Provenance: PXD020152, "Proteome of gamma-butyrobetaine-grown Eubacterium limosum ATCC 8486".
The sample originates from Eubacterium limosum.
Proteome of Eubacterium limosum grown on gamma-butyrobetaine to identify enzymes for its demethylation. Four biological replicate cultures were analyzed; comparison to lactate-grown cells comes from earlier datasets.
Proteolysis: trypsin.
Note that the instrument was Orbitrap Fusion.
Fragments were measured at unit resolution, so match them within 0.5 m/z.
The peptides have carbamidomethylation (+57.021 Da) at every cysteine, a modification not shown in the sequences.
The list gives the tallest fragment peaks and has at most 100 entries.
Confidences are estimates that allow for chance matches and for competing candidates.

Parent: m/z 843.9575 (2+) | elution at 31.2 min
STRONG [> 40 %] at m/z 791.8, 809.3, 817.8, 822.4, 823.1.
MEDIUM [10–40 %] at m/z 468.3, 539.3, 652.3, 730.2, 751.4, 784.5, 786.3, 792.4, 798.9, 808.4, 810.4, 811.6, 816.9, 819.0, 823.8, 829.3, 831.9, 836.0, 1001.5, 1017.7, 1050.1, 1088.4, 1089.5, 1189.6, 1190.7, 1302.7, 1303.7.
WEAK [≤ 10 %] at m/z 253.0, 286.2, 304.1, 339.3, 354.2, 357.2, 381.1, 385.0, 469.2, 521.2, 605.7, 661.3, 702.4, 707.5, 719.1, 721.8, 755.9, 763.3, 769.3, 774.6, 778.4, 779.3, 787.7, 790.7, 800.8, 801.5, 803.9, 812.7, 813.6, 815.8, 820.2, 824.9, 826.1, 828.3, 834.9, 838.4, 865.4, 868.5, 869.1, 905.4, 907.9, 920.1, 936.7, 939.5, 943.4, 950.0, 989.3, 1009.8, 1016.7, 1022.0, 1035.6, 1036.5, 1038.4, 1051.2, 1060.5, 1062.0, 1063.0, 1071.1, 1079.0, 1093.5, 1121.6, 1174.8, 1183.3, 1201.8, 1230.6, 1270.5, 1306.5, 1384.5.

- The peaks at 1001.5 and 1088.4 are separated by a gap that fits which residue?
  The interval measures 86.9 and matches serine (S), residue mass 87.0.

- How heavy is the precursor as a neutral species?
  In daltons, 1685.900, from (m/z − 1.00728) × 2.

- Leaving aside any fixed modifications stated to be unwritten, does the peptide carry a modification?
  No, there is none to report.

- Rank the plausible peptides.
  DLGVITSYSVIASPHK
Confidence in the match: 0.99
Runners-up: none close

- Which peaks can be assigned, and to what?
  286.2: b3 | 357.2: a4 | 381.1: y3 | 468.3: y4 | 469.2: y4 isotope | 521.2: y5-18 | 539.3: y5 | 652.3: y6 | 730.2: y14^2 | 751.4: y7 | 834.9: parent-18^2 | 838.4: y8 | 1001.5: y9 | 1035.6: b10 | 1088.4: y10 | 1089.5: y10 isotope | 1189.6: y11 | 1190.7: y11 isotope | 1302.7: y12 | 1303.7: y12 isotope

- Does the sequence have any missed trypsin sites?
  There are none.

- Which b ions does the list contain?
  b3 and b10.